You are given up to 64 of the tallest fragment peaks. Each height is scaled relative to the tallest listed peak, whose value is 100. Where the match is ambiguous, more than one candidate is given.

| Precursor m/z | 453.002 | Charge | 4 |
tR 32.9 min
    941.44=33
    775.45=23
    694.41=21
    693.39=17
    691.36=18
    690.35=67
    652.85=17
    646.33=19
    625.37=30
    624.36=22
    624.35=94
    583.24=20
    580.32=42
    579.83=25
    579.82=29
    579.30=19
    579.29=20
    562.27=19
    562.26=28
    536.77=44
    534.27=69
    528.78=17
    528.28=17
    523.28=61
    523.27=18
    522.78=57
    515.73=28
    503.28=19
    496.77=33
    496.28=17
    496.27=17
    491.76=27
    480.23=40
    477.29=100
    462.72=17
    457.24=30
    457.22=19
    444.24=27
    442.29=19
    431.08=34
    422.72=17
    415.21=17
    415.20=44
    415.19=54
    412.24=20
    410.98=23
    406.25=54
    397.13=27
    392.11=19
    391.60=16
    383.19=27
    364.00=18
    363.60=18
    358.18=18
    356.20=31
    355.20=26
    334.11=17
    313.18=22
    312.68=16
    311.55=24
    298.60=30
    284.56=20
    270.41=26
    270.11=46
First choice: [Acetyl]-TRDFKPGDLIFAKMK - secure, 99%
Monoisotopic mass: 1807.9655 Da
Explained intensity: 39%
Bond coverage: 9 of 14
From protein: PC4 and SFRS1-interacting protein (Psip1, Q99JF8)
Observed mass: 1807.979 Da
Order not fixed by the main ion series: T1-D3, P6-G7, K13-K15
Peak assignments: 270.11 (int. PGD), 312.68 (y5^2), 383.19 (int. PGDL), 406.25 (y3), 415.19 (b3), 422.72 (b7^2), 477.29 (y4), 480.23 (b8^2), 496.27 (int. PGDLI), 503.28 (y9-17^2), 534.27 (a4), 536.77 (b9^2), 562.27 (b4), 624.35 (y5), 624.36 (y11^2), 690.35 (b5), 941.44 (b8-18)

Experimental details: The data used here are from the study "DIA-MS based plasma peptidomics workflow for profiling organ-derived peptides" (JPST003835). In terms of species, the sample is from Mus musculus. Recorded for this sample: material: hippocampus; extract: endogenous peptide extract. No enzymatic digestion preceded the measurement of these peptides. The mass spectrometer used for acquisition was timsTOF HT.